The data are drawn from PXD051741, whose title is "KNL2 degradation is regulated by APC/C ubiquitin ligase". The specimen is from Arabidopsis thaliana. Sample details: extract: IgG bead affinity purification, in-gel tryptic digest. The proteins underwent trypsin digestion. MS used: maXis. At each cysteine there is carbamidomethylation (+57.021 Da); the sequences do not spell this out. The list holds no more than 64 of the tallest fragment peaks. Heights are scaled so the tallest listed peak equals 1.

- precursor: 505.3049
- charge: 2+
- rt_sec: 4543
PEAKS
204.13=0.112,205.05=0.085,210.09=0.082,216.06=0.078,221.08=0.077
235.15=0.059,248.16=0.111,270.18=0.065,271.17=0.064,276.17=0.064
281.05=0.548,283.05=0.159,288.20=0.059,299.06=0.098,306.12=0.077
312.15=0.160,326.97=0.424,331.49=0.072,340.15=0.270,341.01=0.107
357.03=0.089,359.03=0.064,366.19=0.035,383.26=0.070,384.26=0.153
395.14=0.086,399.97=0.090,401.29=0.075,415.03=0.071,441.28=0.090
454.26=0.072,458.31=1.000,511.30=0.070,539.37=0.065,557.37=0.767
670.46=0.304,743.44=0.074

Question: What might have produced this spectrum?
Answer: [Gln->pyro-Glu]-QDILVGLLR (confidence 0.99)

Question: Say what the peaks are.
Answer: internal LVG (270.18); y2 (288.20); a3 (312.15); b3 (340.15); internal ILVG (383.26); y3-NH3 (384.26); y3 (401.29); y4-NH3 (441.28); y4 (458.31); y5 (557.37); y6 (670.46)

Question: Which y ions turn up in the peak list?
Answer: y2, y3, y4, y5 and y6.

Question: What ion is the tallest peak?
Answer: At m/z 458.31 the ion is y4, which denotes the last 4 residues (GLLR), charge 1+.

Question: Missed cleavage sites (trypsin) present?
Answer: No missed cleavages.

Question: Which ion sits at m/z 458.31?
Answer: Ion: y4. m/z: 458.31. Corresponds to the last 4 residues (GLLR), charge 1+.